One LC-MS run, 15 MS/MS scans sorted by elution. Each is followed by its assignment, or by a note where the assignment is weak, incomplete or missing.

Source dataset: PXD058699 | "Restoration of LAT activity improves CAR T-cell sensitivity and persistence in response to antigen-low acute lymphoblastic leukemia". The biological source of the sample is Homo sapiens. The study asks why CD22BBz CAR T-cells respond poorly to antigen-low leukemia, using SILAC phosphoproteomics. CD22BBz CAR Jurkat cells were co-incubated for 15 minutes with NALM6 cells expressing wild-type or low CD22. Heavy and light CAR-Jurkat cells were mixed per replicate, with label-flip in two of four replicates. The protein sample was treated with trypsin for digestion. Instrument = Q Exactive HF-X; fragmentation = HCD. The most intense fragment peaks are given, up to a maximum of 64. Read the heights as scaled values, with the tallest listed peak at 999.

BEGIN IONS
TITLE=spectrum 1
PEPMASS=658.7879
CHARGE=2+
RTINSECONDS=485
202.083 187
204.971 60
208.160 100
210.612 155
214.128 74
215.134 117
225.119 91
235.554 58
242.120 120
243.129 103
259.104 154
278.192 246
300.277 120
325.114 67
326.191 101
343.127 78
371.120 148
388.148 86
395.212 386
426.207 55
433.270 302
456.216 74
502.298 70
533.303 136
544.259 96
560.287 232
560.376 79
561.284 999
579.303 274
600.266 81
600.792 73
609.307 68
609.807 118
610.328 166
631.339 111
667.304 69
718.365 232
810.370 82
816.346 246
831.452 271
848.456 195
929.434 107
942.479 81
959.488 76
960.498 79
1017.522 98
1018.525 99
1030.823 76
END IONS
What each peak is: y2 +GK[Label:2H(4)] at 208.160; y5 +PGA at 433.270; y6 +S[Phospho] at 600.266; y8 +SE at 816.346; y9 +L at 929.434; b2 +SN at 202.083; b3 +G at 259.104; b4 +E at 388.148; y6-H3PO4 at 502.298; y7-H3PO4 at 631.339; y8-H3PO4 at 718.365; y9-H3PO4 at 831.452; y9-H2O++ at 456.216; y10-H3PO4 at 960.498; y11-H3PO4 at 1017.522; b4-NH3 at 371.120; precursor-H3PO4++ at 609.807; y11-H3PO4 iso1 at 1018.525
Interpretation: SNGELSES[Phospho]PGAGK[Label:2H(4)] (confident, 99%)
Intensity explained: 36%
Protein's organism: Homo sapiens
Precursor neutral mass: 1315.561 Da

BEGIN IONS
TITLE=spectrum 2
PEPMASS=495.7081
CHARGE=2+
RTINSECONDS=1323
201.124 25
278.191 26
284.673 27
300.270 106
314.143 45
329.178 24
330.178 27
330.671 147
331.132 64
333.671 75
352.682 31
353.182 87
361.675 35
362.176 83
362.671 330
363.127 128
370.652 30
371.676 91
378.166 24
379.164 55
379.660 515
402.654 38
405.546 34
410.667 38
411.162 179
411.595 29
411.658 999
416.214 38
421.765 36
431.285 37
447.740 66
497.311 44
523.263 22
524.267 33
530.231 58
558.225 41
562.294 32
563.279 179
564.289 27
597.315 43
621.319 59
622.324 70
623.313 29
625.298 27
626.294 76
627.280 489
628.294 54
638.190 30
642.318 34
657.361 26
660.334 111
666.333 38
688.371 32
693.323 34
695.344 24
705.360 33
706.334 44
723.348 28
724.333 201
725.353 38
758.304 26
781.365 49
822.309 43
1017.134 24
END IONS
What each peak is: -
Interpretation: unidentified
Precursor neutral mass: 989.402 Da

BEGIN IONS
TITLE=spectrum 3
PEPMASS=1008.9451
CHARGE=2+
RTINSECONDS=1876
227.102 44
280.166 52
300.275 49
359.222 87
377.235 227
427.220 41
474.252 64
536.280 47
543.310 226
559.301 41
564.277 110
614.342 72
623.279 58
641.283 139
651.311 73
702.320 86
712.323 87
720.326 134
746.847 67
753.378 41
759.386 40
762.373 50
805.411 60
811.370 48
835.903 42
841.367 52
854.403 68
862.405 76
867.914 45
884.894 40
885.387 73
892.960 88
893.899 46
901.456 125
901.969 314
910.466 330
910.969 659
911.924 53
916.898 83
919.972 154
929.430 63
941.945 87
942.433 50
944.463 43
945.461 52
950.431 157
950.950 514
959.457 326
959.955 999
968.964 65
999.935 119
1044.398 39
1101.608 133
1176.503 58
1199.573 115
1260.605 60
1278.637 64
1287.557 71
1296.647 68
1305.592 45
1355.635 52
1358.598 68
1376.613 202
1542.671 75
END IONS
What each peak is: y3 +PEK[Label:2H(4)] at 377.235; y5 +PS[Phospho] at 641.283; y6 +A at 712.323; y7 +E at 841.367; y10 +PEK[Label:2H(4)] at 1199.573; y15++ at 916.898; b4 at 427.220; b5 +H at 564.277; b6 +S at 651.311; b9 +S[Phospho]PE at 1044.398; b10 +K[Label:2H(4)] at 1176.503; b11 +E at 1305.592; b12 +A at 1376.613; y3-H2O at 359.222; y5-H3PO4 at 543.310; y5-H2O at 623.279; y6-H3PO4 at 614.342; y10-H3PO4 at 1101.608; y12-H3PO4 at 1355.635; y13-H3PO4++ at 746.847; y14-H3PO4++ at 811.370; y15-H3PO4++ at 867.914; b3-H2O at 280.166; b7-H3PO4 at 720.326; b11-H2O at 1287.557; b12-H3PO4 at 1278.637; b12-H2O at 1358.598; b14-H3PO4 at 1542.671; b16-H3PO4++ at 884.894; precursor-H3PO4++ at 959.955; precursor-H2O++ at 999.935; internal PE at 227.102; internal PEK[Label:2H(4)]EA at 559.301
Interpretation: SPLEHSS[Phospho]PEK[Label:2H(4)]EAPS[Phospho]PEK[Label:2H(4)] (fairly confident, 95%)
Intensity explained: 49%
Protein's organism: Homo sapiens
Precursor neutral mass: 2015.876 Da

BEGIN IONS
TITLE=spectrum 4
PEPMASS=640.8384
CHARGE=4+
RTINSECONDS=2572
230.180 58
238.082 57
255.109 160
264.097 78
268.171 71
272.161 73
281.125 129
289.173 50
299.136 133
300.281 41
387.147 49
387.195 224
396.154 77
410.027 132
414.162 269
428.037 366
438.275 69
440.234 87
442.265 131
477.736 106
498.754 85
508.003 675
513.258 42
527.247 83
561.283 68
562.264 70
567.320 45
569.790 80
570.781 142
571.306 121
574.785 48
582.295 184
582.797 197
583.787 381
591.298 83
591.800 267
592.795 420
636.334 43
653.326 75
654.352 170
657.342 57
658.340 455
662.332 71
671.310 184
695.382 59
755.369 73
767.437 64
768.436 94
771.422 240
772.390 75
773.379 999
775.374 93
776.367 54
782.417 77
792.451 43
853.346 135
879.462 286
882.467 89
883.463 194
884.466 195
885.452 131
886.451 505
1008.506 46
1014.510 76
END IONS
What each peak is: y2 +SR[Label:13C(6)] at 268.171; y5 +GEQ at 582.295; y6 +L at 695.382; y7 +S at 782.417; y8 +P at 879.462; y8++ at 440.234; y9 +E at 1008.506; b3 +GR[Label:13C(6)]S[Phospho] at 387.147; b12++ at 662.332; b3-H3PO4 at 289.173; b10-NH3++ at 574.785; b12-H2O++ at 653.326; b15-H3PO4++ at 792.451; precursor-H2O++++ at 636.334
Interpretation: GR[Label:13C(6)]S[Phospho]PPER[Label:13C(6)]PVPGTPK[Label:2H(4)]EPSLGEQSR[Label:13C(6)] (fairly confident, 85%)
Intensity explained: 12%
Protein's organism: Homo sapiens
Precursor neutral mass: 2559.324 Da

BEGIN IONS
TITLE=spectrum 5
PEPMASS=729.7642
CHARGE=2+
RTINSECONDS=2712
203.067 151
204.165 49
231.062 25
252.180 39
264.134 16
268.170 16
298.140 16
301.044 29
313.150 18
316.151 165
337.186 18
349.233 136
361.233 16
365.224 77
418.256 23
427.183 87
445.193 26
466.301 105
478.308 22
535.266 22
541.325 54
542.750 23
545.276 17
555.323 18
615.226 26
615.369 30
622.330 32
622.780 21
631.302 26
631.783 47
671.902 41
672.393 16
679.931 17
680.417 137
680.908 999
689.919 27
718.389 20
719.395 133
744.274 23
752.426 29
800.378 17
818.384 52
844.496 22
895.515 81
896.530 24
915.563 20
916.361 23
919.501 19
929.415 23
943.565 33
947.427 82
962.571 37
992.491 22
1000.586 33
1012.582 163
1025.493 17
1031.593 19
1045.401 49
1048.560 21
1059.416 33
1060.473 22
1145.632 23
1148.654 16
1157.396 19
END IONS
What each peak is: y2 +S[Phospho]D at 301.044; b2 +AK[Label:2H(4)] at 204.165; b5 +SED at 535.266; b8 +S[Phospho]DV at 916.361; b9 +E at 1045.401; y2-H3PO4 at 203.067; y3-H3PO4 at 316.151; y4-H3PO4 at 445.193; y10-H3PO4 at 1157.396; b8-H3PO4 at 818.384; b9-H3PO4 at 947.427
Interpretation: AK[Label:2H(4)]SEDS[Phospho]DVELS[Phospho]D (leaning, 80%) / AK[Label:2H(4)]S[Phospho]EDSDVELS[Phospho]D (doubtful, 5%)
Same sequence; the site is what is uncertain.
Protein's organism: Homo sapiens
Precursor neutral mass: 1457.514 Da

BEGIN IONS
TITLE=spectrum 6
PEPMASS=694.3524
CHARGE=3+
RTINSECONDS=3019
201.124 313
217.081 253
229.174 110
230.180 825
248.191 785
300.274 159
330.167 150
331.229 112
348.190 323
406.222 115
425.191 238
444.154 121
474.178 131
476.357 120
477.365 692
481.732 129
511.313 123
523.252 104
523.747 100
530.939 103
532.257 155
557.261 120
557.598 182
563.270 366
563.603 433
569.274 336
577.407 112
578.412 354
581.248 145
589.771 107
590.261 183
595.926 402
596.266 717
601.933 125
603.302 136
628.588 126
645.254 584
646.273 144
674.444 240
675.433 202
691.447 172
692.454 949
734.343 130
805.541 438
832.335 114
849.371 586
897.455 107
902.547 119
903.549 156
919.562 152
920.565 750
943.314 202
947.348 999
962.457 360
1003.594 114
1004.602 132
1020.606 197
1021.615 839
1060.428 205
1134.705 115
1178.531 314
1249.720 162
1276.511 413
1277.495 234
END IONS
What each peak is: y2 +PK[Label:2H(4)] at 248.191; y4 +PK[Label:2H(4)] at 477.365; y5 +T at 578.412; y6 +N at 692.454; y7 +I at 805.541; y8 +D at 920.565; y9 +T at 1021.615; y9++ at 511.313; y10 +I at 1134.705; y11 +D at 1249.720; b4 at 406.222; b8 at 947.348; b8++ at 474.178; b9 +I at 1060.428; b10++ +T at 581.248; b11 +D at 1276.511; y2-H2O at 230.180; y6-H2O at 674.444; y6-NH3 at 675.433; y8-H2O at 902.547; y8-NH3 at 903.549; y9-H2O at 1003.594; b6-H3PO4 at 603.302; b7-H3PO4 at 734.343; b8-H3PO4 at 849.371; b8-H3PO4++ at 425.191; b9-H3PO4 at 962.457; b9-H3PO4++ at 481.732; b10-H3PO4++ at 532.257; b11-H3PO4 at 1178.531; b11-H3PO4++ at 589.771; internal SE at 217.081; internal DIT at 330.167; internal TPK[Label:2H(4)] at 331.229; y9-H2O iso1 at 1004.602
Interpretation: GK[Label:2H(4)]SES[Phospho]QMDITDINTPK[Label:2H(4)]PK[Label:2H(4)] (leaning, 80%) / GK[Label:2H(4)]S[Phospho]ESQMDITDINTPK[Label:2H(4)]PK[Label:2H(4)] (doubtful, 15%)
Same sequence; the site is what is uncertain.
Protein's organism: Homo sapiens
Precursor neutral mass: 2080.035 Da

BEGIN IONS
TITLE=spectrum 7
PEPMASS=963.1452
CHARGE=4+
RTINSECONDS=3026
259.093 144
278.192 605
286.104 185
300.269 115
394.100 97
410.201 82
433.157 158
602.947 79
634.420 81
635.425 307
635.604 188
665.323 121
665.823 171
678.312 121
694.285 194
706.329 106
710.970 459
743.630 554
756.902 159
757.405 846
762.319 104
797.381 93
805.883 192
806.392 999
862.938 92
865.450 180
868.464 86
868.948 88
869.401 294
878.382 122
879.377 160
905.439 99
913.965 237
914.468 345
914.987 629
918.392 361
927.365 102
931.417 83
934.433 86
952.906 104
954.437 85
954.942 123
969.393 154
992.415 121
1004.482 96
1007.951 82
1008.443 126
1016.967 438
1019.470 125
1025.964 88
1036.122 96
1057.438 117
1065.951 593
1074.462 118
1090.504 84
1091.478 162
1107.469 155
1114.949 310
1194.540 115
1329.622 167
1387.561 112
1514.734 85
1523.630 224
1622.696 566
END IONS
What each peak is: y2 +PR[Label:13C(6)] at 278.192; b4 at 433.157; b9 at 969.393; b14 at 1523.630; b14++ at 762.319; b15 +V at 1622.696; b3-H2O at 286.104
Interpretation: SSEEVDGQHPAQEEVPES[Phospho]PQTSGPEAENR[Label:13C(6)]C[Carbamidomethyl]GS[Phospho]PR[Label:13C(6)] (doubtful, 35%) / SSEEVDGQHPAQEEVPES[Phospho]PQTS[Phospho]GPEAENR[Label:13C(6)]C[Carbamidomethyl]GSPR[Label:13C(6)] (doubtful, 5%) / SSEEVDGQHPAQEEVPESPQTS[Phospho]GPEAENR[Label:13C(6)]C[Carbamidomethyl]GS[Phospho]PR[Label:13C(6)] (doubtful, 5%) / SSEEVDGQHPAQEEVPESPQT[Phospho]SGPEAENR[Label:13C(6)]C[Carbamidomethyl]GS[Phospho]PR[Label:13C(6)] (doubtful, 5%)
Same sequence; the site is what is uncertain.
Precursor neutral mass: 3848.552 Da

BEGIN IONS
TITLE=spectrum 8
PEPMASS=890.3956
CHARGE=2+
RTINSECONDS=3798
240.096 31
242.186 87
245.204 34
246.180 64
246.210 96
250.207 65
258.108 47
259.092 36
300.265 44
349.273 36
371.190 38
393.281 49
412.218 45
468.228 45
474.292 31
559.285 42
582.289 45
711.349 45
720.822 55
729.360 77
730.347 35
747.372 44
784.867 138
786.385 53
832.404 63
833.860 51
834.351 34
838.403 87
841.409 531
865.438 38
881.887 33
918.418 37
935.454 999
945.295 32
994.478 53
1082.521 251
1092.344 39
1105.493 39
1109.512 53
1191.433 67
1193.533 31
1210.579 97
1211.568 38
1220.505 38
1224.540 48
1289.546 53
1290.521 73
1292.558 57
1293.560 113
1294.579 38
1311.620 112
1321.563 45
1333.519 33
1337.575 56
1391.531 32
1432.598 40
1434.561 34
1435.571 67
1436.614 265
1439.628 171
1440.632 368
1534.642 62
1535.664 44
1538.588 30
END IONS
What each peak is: y7 at 838.403; y8 +P at 935.454; y8++ at 468.228; y9 +F at 1082.521; y10 +Q at 1210.579; y11 +T at 1311.620; y8-NH3 at 918.418; b3-H3PO4 at 258.108; b4-H3PO4 at 371.190; b7-H3PO4 at 747.372; precursor-H3PO4++ at 841.409; precursor-NH3++ at 881.887; internal EE at 259.092
Interpretation: TSS[Phospho]LTQFPPSQSEER[Label:13C(6)] (doubtful, 30%) / TS[Phospho]SLTQFPPSQSEER[Label:13C(6)] (doubtful, 30%) / T[Phospho]SSLTQFPPSQSEER[Label:13C(6)] (doubtful, 25%)
Same sequence; the site is what is uncertain.
Protein's organism: Homo sapiens
Precursor neutral mass: 1778.777 Da

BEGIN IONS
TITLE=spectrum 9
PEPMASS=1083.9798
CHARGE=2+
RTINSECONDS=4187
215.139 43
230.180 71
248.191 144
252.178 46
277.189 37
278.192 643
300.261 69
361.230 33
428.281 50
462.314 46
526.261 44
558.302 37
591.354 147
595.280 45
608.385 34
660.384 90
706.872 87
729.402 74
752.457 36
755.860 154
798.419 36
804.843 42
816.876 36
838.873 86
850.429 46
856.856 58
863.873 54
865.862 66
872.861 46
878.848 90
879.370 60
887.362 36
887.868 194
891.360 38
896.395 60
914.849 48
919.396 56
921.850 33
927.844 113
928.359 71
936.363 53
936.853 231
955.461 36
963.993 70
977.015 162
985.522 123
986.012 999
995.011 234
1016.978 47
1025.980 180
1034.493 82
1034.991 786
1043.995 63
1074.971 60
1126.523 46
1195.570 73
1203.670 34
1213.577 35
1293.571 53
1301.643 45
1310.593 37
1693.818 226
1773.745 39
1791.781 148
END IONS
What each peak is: y2 +PR[Label:13C(6)] at 278.192; y6 at 850.429; y8 +FE at 1126.523; y9 +S at 1213.577; y12++ +S[Phospho]ID at 804.843; b2 +TL at 215.139; y3-H3PO4 at 361.230; y6-H3PO4 at 752.457; y9-H2O at 1195.570; y9-H3PO4++ at 558.302; y10-H2O at 1310.593; y12-H3PO4++ at 755.860; b8-H2O at 936.363; b15-H3PO4 at 1791.781; b15-H3PO4++ at 896.395; precursor-H3PO4++ at 1034.991; precursor-H2O++ at 1074.971
Interpretation: TLQTDS[Phospho]IDSFETQR[Label:13C(6)]T[Phospho]PR[Label:13C(6)] (fairly confident, 85%)
Intensity explained: 33%
Protein's organism: Homo sapiens
Precursor neutral mass: 2165.945 Da

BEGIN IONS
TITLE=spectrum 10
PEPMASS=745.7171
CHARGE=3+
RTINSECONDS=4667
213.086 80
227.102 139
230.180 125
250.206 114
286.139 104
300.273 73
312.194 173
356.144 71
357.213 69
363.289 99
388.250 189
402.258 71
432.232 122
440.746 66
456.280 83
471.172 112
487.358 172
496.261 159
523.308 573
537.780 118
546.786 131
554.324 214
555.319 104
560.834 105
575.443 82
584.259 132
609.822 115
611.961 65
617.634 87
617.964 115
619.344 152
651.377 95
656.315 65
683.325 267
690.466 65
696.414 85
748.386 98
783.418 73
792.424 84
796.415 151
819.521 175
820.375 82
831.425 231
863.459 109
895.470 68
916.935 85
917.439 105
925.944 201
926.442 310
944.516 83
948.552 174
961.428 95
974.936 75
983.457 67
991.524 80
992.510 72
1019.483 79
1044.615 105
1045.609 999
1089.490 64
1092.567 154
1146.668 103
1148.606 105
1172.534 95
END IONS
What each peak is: y2 +VK[Label:2H(4)] at 250.206; y3 +I at 363.289; y5 +LV at 575.443; y6 +D at 690.466; y7 +E at 819.521; y8 +E at 948.552; y9 +P at 1045.609; y9++ at 523.308; y10 +T at 1146.668; y14++ at 792.424; b2 +K[Label:2H(4)]P at 230.180; b4 +SA at 388.250; b9 at 961.428; b10 +Q at 1089.490; y14-H2O++ at 783.418; b6-H3PO4 at 554.324; b7-H3PO4 at 651.377; b9-H3PO4 at 863.459; b9-H3PO4++ at 432.232; b10-H3PO4 at 991.524; b10-H3PO4++ at 496.261; b11-H3PO4 at 1092.567; b11-H2O at 1172.534; b11-H3PO4++ at 546.786; internal PD at 213.086; internal PE at 227.102; internal PEE at 356.144; internal PEED at 471.172; internal PEEDL at 584.259; internal PEEDLV at 683.325
Interpretation: K[Label:2H(4)]PSAPS[Phospho]PPDQTPEEDLVIVK[Label:2H(4)] (fairly confident, 95%)
Intensity explained: 57%
Protein's organism: Homo sapiens
Precursor neutral mass: 2234.129 Da

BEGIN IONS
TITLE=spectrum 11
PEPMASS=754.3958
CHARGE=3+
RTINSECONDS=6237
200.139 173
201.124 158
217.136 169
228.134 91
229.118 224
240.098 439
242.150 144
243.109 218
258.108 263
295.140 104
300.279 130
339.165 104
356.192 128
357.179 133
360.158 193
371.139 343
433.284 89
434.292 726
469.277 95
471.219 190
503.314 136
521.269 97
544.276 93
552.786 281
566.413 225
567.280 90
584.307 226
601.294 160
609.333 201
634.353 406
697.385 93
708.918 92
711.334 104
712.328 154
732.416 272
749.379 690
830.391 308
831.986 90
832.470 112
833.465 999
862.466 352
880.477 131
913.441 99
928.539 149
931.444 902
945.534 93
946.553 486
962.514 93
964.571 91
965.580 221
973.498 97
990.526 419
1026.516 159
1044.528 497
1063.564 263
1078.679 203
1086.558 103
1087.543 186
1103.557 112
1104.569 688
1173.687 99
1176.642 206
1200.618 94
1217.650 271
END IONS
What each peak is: y4 at 434.292; y5 +S[Phospho] at 601.294; y7 +TQ at 830.391; y8 +T at 931.444; y9 +L at 1044.528; b4 at 521.269; b5 +I at 634.353; b6 +D at 749.379; b7 +L at 862.466; b8 +Q at 990.526; b9 +N at 1104.569; b9++ at 552.786; b10 +L at 1217.650; b10++ at 609.333; y5-H3PO4 at 503.314; y6-H2O at 711.334; y6-NH3 at 712.328; y7-H3PO4 at 732.416; y8-H3PO4 at 833.465; y8-H2O at 913.441; y9-H3PO4 at 946.553; y9-H2O at 1026.516; y11-H3PO4 at 1173.687; b8-NH3 at 973.498; b9-H2O at 1086.558; b9-NH3 at 1087.543; b9-NH3++ at 544.276; b10-NH3 at 1200.618; internal NL-CO at 200.139; internal ID-CO at 201.124; internal NL at 228.134; internal ID at 229.118; internal EQ-H2O at 240.098; internal LQ at 242.150; internal QN at 243.109; internal EQ at 258.108; internal LQN at 356.192; internal DLQ at 357.179; internal MID at 360.158; internal LQNL at 469.277; internal DLQN at 471.219
Interpretation: K[Label:2H(4)]EQMIDLQNLLTTQS[Phospho]PSVK[Label:2H(4)] (confident, 98%)
Intensity explained: 77%
Protein's organism: Homo sapiens
Precursor neutral mass: 2260.166 Da

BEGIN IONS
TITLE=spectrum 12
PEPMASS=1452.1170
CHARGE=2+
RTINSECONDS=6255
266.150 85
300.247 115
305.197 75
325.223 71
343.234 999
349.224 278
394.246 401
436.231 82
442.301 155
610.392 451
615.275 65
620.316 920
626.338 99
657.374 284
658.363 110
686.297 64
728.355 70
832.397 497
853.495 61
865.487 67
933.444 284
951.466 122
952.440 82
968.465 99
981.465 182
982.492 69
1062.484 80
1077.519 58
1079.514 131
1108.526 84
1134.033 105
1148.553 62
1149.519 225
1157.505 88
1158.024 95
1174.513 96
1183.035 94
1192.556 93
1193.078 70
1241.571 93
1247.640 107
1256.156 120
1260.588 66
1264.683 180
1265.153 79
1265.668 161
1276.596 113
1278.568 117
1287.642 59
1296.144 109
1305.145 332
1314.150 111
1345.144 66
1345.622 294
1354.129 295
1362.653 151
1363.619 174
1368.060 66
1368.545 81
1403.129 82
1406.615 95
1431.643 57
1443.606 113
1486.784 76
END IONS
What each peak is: y3 +PVK at 343.234; y4 +V at 442.301; y6 +PA at 610.392; y9 +NWS[Phospho] at 1077.519; y12 +PST at 1362.653; b4 at 394.246; b9 at 951.466; b10 +Q at 1079.514; y3-H2O at 325.223; y8-H3PO4 at 865.487; y12-H3PO4 at 1264.683; y12-NH3 at 1345.622; y13-H3PO4 at 1431.643; b3-H2O at 305.197; b7-H3PO4 at 657.374; b9-H3PO4 at 853.495; b9-H2O at 933.444; b10-NH3 at 1062.484; b11-H3PO4 at 1148.553; b12-H3PO4 at 1276.596; precursor-H3PO4++ at 1403.129; precursor-NH3++ at 1443.606; internal PPA at 266.150
Interpretation: KPPAPPS[Phospho]PVQS[Phospho]QS[Phospho]PSTNWS[Phospho]PAVPVK (fairly confident, 95%)
Intensity explained: 43%
Protein's organism: Homo sapiens
Precursor neutral mass: 2902.219 Da

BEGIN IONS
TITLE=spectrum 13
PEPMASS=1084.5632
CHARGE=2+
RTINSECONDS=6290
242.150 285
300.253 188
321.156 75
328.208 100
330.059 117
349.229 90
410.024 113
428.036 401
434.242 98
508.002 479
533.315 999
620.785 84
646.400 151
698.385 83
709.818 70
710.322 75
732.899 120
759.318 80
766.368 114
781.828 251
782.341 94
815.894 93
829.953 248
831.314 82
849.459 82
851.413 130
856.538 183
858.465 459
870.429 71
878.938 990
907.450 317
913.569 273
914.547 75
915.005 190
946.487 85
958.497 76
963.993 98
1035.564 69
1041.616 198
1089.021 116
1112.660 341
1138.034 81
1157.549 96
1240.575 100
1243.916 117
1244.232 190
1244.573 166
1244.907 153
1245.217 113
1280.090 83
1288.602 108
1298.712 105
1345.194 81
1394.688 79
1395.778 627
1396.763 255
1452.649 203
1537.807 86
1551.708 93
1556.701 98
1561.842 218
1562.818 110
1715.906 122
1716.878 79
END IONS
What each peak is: y3 +PAR[Label:13C(6)] at 349.229; y5 +PS at 533.315; y6 +L at 646.400; y8 +PL at 856.538; y9 +G at 913.569; y10 +Q at 1041.616; y11 +A at 1112.660; y13 +GE at 1298.712; y14 +P at 1395.778; y14++ at 698.385; y17++ +PPS[Phospho] at 878.938; y18++ +G at 907.450; y19++ +I at 963.993; b2 +LQ at 242.150; b8 at 870.429; y15-H3PO4++ at 732.899; y16-H3PO4 at 1561.842; y17-H3PO4++ at 829.953; y18-H3PO4 at 1715.906; y18-H3PO4++ at 858.465; y19-H3PO4++ at 915.005; b10-H3PO4 at 958.497; precursor-H3PO4++ at 1035.564
Interpretation: LQIGPPS[Phospho]PGEAQGPLLPSPAR[Label:13C(6)] (confident, 99%)
Intensity explained: 54%
Protein's organism: Homo sapiens
Precursor neutral mass: 2167.112 Da

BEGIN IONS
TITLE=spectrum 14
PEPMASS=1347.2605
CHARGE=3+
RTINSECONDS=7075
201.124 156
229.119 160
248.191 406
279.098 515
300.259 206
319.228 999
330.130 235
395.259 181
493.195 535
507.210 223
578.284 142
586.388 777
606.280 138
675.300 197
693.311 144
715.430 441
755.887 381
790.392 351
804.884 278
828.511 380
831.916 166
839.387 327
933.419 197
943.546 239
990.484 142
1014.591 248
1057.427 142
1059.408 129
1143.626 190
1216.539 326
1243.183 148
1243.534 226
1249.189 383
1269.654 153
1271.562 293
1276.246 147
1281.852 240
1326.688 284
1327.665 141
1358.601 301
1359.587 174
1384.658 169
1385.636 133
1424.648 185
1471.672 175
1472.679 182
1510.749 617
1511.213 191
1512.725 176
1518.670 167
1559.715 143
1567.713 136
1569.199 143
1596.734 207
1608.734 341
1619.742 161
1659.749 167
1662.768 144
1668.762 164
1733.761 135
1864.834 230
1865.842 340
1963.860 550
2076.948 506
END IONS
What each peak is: y3 +PAK[Label:2H(4)] at 319.228; y6 +GPL at 586.388; y7 +E at 715.430; y8 +I at 828.511; y9 +D at 943.546; y10 +A at 1014.591; y11 +E at 1143.626; y14 +GGS[Phospho] at 1424.648; y16 +PS at 1608.734; y16++ at 804.884; b2 +YD at 279.098; b4 +VD at 493.195; b5 +L at 606.280; b6 +S at 693.311; b15 at 1733.761; b17 +MV at 1963.860; b18 +I at 2076.948; y13-H3PO4 at 1269.654; y14-H3PO4 at 1326.688; y16-H3PO4 at 1510.749; y16-H3PO4++ at 755.887; y17-H3PO4++ at 839.387; y19-H3PO4 at 1865.842; y19-H3PO4++ at 933.419; y24-NH3++ at 1271.562; y32-H3PO4++ at 1668.762; b6-H2O at 675.300; b9-H2O at 990.484; a5 at 578.284; internal LS at 201.124; internal DL at 229.119; internal DVD at 330.130
Interpretation: YDVDLSLTTQDTEHDMVISTS[Phospho]PSGGS[Phospho]EADIEGPLPAK[Label:2H(4)] (fairly confident, 90%)
Intensity explained: 62%
Protein's organism: Homo sapiens
Precursor neutral mass: 4038.760 Da

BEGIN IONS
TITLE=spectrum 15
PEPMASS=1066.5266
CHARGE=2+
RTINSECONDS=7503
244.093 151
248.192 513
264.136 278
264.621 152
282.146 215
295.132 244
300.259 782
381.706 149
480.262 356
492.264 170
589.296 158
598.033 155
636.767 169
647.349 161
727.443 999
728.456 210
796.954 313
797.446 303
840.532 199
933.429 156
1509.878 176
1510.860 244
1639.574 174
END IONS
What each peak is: y2 +PK[Label:2H(4)] at 248.192; y6 at 727.443; y7 +I at 840.532; b2 +NE at 244.093; y14-H3PO4++ at 796.954; internal PPWV at 480.262
Interpretation: NEPTT[Phospho]PSWLADIPPWVPK[Label:2H(4)] (tentative, 60%) / NEPTTPS[Phospho]WLADIPPWVPK[Label:2H(4)] (doubtful, 15%)
Same sequence; the site is what is uncertain.
Precursor neutral mass: 2131.039 Da